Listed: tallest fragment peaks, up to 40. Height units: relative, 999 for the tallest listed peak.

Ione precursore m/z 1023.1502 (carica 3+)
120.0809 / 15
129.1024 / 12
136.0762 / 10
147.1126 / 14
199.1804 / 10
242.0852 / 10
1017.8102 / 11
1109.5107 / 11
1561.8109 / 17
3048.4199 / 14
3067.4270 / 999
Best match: ASEAASRLDEEMSEIRGEVQEAQAAFSR 0.60
Marked peaks: 120.08 is immonium F, 1561.81 is y14, 3067.43 is prec

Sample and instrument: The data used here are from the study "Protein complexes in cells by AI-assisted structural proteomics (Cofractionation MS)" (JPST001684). organism=Bacillus subtilis subsp. subtilis str. 168. Sample details: strain: 168. The peptides result from digestion with trypsin. Spectra from Q Exactive.